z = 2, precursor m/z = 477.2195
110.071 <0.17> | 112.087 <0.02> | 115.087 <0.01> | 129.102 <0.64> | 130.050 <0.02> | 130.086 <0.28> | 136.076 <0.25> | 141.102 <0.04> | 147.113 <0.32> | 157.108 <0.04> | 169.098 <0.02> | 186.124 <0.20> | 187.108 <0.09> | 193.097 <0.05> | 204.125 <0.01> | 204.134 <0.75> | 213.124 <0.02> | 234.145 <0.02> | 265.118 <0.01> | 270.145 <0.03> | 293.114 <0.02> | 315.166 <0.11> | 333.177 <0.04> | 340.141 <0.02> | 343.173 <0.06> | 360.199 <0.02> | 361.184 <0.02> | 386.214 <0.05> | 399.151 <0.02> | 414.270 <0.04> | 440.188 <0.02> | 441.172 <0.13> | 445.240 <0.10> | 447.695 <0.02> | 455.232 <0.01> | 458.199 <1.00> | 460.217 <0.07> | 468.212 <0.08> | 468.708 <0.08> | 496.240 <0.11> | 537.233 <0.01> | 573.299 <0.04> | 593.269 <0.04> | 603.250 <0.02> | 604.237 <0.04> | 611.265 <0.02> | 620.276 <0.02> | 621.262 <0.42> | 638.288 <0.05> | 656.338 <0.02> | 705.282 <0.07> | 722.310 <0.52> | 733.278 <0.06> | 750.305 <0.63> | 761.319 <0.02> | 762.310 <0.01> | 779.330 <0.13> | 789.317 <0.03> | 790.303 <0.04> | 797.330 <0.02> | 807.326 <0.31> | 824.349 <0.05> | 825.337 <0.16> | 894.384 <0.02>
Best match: RGEDYEGK
Est. probability: 99%
Runners-up: nothing close
Mods: none
Molecular formula: C39H60N12O16
Precursor error: -0.6 ppm
Matched intensity: 83%
Protein: Dihydropteroate synthase (folP, A0A857DDS3)
Protein's organism: Dehalobacter restrictus
Observed mass: 952.424 Da
Residues the ladder does not order: G2-E3
Matched peaks: 112.09 is immonium R-NH3 | 129.10 is y1-H2O | 130.09 is y1-NH3 | 136.08 is immonium Y | 147.11 is y1 | 186.12 is y2-H2O | 187.11 is y2-NH3 | 204.13 is y2 | 265.12 is YE-CO internal | 293.11 is YE internal | 315.17 is y3-H2O | 333.18 is y3 | 343.17 is b3 | 440.19 is b4-H2O | 441.17 is b4-NH3 | 458.20 is b4 | 468.21 is p-H2O^2+ | 468.71 is p-NH3^2+ | 496.24 is y4 | 593.27 is a5 | 603.25 is b5-H2O | 604.24 is b5-NH3 | 611.27 is y5 | 621.26 is b5 | 722.31 is a6 | 733.28 is b6-NH3 | 750.31 is b6 | 779.33 is a7 | 789.32 is b7-H2O | 790.30 is b7-NH3 | 797.33 is y7 | 807.33 is b7

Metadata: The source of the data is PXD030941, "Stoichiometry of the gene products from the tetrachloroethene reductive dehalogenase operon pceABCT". Species sampled: Dehalobacter restrictus. The proteins were cleaved with trypsin. Spectra were recorded on Orbitrap Exploris 480 using HCD fragmentation.